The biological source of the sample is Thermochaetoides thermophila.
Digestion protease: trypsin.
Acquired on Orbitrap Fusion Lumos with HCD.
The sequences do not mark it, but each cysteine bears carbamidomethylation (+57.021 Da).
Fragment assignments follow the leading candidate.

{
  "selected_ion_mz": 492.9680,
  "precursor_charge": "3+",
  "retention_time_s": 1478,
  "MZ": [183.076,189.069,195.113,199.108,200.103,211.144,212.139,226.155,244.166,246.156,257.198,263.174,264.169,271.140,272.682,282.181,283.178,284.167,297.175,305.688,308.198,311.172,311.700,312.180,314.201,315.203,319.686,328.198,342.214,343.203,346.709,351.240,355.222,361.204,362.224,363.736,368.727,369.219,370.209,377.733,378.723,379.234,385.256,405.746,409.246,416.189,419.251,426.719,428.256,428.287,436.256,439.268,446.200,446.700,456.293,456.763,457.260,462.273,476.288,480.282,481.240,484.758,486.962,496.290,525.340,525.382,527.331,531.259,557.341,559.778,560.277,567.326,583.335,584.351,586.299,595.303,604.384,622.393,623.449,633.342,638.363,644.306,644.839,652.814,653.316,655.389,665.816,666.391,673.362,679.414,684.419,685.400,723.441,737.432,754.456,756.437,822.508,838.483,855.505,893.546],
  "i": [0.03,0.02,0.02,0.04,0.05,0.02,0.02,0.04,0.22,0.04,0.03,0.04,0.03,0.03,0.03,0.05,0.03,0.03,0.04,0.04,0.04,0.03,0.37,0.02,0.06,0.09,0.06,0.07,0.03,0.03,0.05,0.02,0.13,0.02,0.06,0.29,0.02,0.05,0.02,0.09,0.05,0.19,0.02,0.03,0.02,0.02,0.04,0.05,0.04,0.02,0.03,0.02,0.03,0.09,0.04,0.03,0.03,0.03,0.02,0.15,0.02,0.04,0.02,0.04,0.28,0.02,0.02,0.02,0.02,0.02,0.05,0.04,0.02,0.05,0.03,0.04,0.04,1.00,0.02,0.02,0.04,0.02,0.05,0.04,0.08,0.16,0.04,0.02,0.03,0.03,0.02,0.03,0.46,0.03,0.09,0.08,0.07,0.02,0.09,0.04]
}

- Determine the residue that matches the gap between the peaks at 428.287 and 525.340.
  For a gap of 97.053, the match is proline (P), with residue mass 97.053.

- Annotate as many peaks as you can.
  * 622.393 = y6
* 723.441 = y7
* 311.700 = y6 2+
* 525.340 = y5
* 244.166 = y2
* 379.234 = int PPLA
* 655.389 = b6
* 855.505 = b8
* 377.733 = b7 2+
* 754.456 = b7
* 315.203 = y3
* 822.508 = y8
* 328.198 = b6 2+
* 362.224 = y7 2+
* 319.686 = b6-NH3 2+
* 200.103 = int QA
* 282.181 = int PLA
* 369.219 = b7-NH3 2+
* 584.351 = b5
* 226.155 = y2-H2O
* 428.256 = b8 2+
* 893.546 = y9
* 308.198 = int PPL
* 456.293 = b4
* 199.108 = int TP
* 567.326 = b5-NH3
* 263.174 = y5 2+
* 638.363 = b6-NH3
* 419.251 = b8-H2O 2+
* 284.167 = b5-NH3 2+
* 271.140 = int AQA
* 737.432 = b7-NH3
* 257.198 = b2
* 666.391 = y13-NH3 2+
* 838.483 = b8-NH3
* 211.144 = int PL
* 385.256 = b3
* 439.268 = b4-NH3
* 409.246 = int TPPL
* 476.288 = int PPLAP
* 428.287 = y4
* 195.113 = int PP
* 486.962 = prec-H2O 3+
* 370.209 = int AQAV
* 368.727 = b7-H2O 2+

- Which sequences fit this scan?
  {"KKQAQAVTPPLAPK": 0.99}